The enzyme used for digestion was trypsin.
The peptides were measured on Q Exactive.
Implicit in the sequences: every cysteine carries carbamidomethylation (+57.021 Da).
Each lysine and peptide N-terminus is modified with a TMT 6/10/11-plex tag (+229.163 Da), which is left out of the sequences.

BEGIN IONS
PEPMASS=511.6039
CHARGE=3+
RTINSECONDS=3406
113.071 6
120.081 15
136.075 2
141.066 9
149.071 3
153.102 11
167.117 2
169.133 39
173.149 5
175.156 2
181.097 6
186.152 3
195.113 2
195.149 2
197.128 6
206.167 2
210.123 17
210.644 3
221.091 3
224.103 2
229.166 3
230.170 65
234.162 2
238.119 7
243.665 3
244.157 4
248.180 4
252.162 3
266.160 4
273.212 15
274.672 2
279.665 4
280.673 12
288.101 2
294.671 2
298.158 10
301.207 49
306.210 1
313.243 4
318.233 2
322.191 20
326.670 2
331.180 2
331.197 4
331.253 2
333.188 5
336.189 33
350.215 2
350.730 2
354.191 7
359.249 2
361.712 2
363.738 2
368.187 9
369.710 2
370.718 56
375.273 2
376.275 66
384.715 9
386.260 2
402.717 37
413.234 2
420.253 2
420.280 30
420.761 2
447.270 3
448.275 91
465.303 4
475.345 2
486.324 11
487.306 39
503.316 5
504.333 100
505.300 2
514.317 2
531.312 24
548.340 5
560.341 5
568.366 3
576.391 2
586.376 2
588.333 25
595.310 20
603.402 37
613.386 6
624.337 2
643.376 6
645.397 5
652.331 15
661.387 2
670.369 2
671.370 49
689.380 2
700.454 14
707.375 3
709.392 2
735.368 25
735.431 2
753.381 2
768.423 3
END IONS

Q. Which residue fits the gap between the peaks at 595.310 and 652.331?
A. Subtraction gives 57.021, which matches the residue mass of glycine (G) (57.021).

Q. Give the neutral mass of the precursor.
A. Result 1531.790 Da; calc: (m/z − 1.00728) × 3.

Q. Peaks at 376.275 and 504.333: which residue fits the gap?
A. A difference of 128.058 is observed; it matches glutamine (Q), residue mass 128.059.

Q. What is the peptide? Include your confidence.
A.
#1 AFM[+15.9949]GT[+79.9663]PVQK 0.99

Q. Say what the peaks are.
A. 120.081: imm. F, 169.133: int. PV-CO, 197.128: int. PV, 230.170: cleaved tag, 244.157: y2-NH3 2+, 273.212: a1, 301.207: b1, 350.730: y4 2+, 359.249: y1-NH3, 376.275: y1, 420.280: a2, 420.761: y6-H3PO4 2+, 448.275: b2, 486.324: y2-H2O, 487.306: y2-NH3, 504.333: y2, 531.312: b3-CH4SO, 586.376: y3-NH3, 588.333: b4-CH4SO, 595.310: b3, 603.402: y3, 624.337: a4, 652.331: b4, 700.454: y4, 735.368: b5-H3PO4

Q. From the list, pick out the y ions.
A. y1, y2, y3 and y4.

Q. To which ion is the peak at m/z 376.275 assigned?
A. Assignment for m/z 376.275: y1, i.e. the last residue (K), charge 1+.